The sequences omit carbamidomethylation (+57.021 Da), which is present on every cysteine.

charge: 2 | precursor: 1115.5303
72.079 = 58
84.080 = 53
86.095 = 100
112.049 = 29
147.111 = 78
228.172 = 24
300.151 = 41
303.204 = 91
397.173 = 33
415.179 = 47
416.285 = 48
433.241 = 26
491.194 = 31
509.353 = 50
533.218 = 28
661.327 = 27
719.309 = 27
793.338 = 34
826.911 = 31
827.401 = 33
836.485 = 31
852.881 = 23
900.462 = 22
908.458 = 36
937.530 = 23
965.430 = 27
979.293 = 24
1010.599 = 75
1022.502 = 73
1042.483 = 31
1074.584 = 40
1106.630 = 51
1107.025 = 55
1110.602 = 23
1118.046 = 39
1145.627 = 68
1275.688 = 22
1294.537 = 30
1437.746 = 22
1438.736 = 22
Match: ADIDYNTYEAHTTYGVIGVK
Assignment confidence: very strong
Runners-up: none
Monoisotopic mass: 2229.0590 Da
Share of listed intensity explained: 64%
Cleavages seen: 12 of 19
Protein: Small ribosomal subunit protein uS3 (rpsC, A0A7L9GI69)
Position in protein: 180-199
Order taken from the database: A1-D2, N6-T7, Y8-E9, T13-V16, G18-V19
Peaks accounted for:
147.11	y1
303.20	y3
416.29	y4
836.49	y8
937.53	y9
1074.58	y10
1145.63	y11
1437.75	y13
826.91	y15(2+)
908.46	y16(2+)
1022.50	y18(2+)
300.15	b3
415.18	b4
793.34	b7
1042.48	b19(2+)
228.17	y2-H2O
397.17	b4-H2O
1107.03	p-NH3(2+)
433.24	int(YGVI)
72.08	immonium V
84.08	immonium K-NH3
86.10	immonium L/I

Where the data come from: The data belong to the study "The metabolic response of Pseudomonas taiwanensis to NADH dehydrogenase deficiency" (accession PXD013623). The sample was prepared from Pseudomonas taiwanensis. Recorded for this sample: strain: VLB120; material: cells. Digestion protease: trypsin. Source instrument: 6550 iFunnel Q-TOF LC/MS.